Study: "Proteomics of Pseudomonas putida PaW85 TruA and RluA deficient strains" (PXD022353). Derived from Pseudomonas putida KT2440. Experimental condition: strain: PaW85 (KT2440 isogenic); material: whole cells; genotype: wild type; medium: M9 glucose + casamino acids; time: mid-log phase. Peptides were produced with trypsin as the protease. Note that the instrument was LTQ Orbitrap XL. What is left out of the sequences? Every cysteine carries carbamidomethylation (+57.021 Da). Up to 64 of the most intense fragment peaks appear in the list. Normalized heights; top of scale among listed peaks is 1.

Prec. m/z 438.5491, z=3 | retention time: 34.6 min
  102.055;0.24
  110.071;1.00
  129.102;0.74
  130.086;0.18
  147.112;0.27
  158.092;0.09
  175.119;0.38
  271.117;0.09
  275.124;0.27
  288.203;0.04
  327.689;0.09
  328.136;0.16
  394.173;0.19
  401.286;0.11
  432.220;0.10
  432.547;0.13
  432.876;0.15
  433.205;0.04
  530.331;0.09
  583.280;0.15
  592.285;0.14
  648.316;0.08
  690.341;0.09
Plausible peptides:
- HHHENEELIR | 90%
- HHHENEEIIR | 5%
Formula: C55H84N20O18 | Error: -1.3 ppm | Explained intensity: 61% | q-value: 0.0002 | Protein match: Hemerythrin-like domain-containing protein (PP_0536, Q88QF8) | Residues the ladder does not order: H3-E4
Peaks accounted for, taking the likeliest candidate:
  102.055;0.24 <E immonium>
  110.071;1.00 <H immonium>
  129.102;0.74 <unknown>
  130.086;0.18 <unknown>
  147.112;0.27 <unknown>
  158.092;0.09 <y1-NH3>
  175.119;0.38 <y1>
  271.117;0.09 <b4++>
  275.124;0.27 <b2>
  288.203;0.04 <y2>
  327.689;0.09 <unknown>
  328.136;0.16 <b5++>
  394.173;0.19 <b3-H2O>
  401.286;0.11 <y3>
  432.220;0.10 <unknown>
  432.547;0.13 <precursor-H2O+++>
  432.876;0.15 <precursor-NH3+++>
  433.205;0.04 <unknown>
  530.331;0.09 <y4>
  583.280;0.15 <unknown>
  592.285;0.14 <unknown>
  648.316;0.08 <unknown>
  690.341;0.09 <unknown>